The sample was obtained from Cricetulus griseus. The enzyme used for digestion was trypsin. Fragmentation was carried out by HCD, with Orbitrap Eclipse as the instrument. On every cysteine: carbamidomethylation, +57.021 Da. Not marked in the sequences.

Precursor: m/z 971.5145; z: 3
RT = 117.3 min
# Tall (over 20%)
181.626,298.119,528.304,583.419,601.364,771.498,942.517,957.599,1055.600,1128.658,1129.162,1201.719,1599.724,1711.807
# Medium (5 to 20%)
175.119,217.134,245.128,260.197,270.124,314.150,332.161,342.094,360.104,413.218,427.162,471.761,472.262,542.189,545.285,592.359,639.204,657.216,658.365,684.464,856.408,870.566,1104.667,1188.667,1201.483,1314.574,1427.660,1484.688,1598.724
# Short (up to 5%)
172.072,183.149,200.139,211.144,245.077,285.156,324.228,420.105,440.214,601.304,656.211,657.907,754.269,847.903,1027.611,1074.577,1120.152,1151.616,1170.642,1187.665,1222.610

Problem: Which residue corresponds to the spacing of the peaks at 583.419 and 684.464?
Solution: Here the gap is 101.045, a match for threonine (T) with its residue mass of 101.048.

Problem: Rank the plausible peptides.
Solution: (-17.03)-QWEDDPPNVHIIGNLPFSVSTPLIIK
Assignment confidence: 99%

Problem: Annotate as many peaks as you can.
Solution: 172.072 = internal GN | 183.149 = internal LP-CO | 211.144 = internal LP | 217.134 = internal PF-CO | 245.077 = internal ED | 245.128 = internal PF | 260.197 = y2 | 270.124 = a2 | 285.156 = internal IGN | 298.119 = b2 | 314.150 = internal PFS-H2O | 324.228 = internal PLI | 332.161 = internal PFS | 342.094 = internal EDD-H2O | 360.104 = internal EDD | 427.162 = b3 | 542.189 = b4 | 545.285 = internal PPNVH | 583.419 = y5 | 592.359 = y11-H2O++ | 601.364 = y11++ | 639.204 = b5-H2O | 657.216 = b5 | 657.907 = y12++ | 658.365 = internal PPNVHI | 684.464 = y6 | 754.269 = b6 | 771.498 = y7 | 856.408 = b15++ | 870.566 = y8 | 957.599 = y9 | 1104.667 = y10 | 1120.152 = y21-NH3++ | 1128.658 = y21++ | 1129.162 = y21++ M+1 | 1201.483 = b10 | 1201.719 = y11 | 1314.574 = b11 | 1427.660 = b12 | 1484.688 = b13 | 1598.724 = b14 | 1599.724 = b14 M+1 | 1711.807 = b15

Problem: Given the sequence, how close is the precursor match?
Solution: Calc. m/z 971.5113, error +3.3 ppm.

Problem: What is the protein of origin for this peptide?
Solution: rRNA adenine N(6)-methyltransferase (A0A8C2MYZ0), residues 128 to 153; number of other genes with the same peptide: 1.